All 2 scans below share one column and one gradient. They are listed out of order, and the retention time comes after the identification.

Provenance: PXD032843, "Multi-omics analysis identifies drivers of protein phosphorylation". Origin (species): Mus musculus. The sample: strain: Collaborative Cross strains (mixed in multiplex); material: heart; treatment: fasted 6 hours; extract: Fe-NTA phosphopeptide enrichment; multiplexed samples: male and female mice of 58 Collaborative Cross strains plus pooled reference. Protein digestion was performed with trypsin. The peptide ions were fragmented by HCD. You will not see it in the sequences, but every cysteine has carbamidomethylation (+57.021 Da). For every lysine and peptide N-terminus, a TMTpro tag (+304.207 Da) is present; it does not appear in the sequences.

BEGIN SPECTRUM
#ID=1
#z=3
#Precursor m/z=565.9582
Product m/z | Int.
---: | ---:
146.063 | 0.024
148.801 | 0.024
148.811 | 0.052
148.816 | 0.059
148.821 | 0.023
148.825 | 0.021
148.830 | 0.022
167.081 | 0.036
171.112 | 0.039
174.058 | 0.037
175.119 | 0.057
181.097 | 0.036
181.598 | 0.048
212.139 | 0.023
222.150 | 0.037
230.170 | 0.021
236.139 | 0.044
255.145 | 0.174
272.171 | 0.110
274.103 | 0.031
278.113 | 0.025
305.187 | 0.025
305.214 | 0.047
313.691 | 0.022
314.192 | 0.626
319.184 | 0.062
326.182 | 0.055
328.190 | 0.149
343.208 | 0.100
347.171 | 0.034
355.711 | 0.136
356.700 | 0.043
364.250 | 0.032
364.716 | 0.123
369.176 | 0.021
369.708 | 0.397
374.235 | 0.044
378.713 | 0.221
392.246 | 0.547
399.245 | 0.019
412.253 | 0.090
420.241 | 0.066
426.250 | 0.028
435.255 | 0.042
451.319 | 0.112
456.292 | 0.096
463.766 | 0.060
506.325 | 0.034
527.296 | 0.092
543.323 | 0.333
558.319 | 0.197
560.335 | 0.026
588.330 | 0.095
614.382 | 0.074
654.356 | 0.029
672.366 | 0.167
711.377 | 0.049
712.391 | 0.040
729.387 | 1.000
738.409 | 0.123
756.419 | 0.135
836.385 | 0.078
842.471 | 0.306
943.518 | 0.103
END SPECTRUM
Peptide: SPS(+79.97)PTLGESLAPR
Reliability: very high
Alternatives: none close
Fragment assignments:
int LG	171.11
y_1	175.12
y_2-17	255.15
y_2	272.17
int GES	274.10
whole tag	305.21
y_3-17	326.18
y_3	343.21
a_1	364.25
b_1	392.25
y_4	456.29
y_5	543.32
b_3-98	558.32
y_6-18	654.36
y_6	672.37
y_7-18	711.38
y_7	729.39
b_5-98	756.42
b_5-18	836.39
y_8	842.47
y_9	943.52
RT (min): 60.1

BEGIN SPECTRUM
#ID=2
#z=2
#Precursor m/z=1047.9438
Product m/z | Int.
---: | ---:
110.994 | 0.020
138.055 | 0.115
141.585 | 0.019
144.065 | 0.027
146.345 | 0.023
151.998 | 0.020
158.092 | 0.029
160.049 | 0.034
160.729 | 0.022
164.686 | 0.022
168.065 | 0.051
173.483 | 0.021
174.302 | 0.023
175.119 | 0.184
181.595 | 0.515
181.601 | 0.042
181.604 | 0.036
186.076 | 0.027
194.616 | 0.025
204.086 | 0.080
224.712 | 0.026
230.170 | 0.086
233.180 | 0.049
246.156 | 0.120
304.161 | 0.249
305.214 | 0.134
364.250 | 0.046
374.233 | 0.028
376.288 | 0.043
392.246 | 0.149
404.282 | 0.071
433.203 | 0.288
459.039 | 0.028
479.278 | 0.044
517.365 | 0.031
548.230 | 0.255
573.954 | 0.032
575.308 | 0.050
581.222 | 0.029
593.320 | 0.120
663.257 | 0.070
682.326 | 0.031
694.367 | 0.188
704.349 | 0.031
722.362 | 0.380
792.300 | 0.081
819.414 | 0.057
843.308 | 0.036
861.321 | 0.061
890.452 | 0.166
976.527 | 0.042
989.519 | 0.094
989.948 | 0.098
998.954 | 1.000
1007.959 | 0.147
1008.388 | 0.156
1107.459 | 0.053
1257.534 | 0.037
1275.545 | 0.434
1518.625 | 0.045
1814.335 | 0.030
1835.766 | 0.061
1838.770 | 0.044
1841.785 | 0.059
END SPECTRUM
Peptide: SSNEPAVFS(+79.97)EDDEER
Reliability: very high
Alternatives: none close
Fragment assignments:
y_1-17	158.09
y_1	175.12
y_2	304.16
whole tag	305.21
a_1	364.25
b_1	392.25
y_3	433.20
b_2	479.28
y_4	548.23
b_3-18	575.31
b_3	593.32
y_5	663.26
a_4	694.37
b_4-18	704.35
b_4	722.36
y_6	792.30
b_5	819.41
y_7-98	861.32
b_6	890.45
b_7	989.52
precursor-98^2	998.95
y_8-98	1008.39
y_9-98	1107.46
y_11-98	1275.55
y_13-98	1518.63
RT (min): 38.1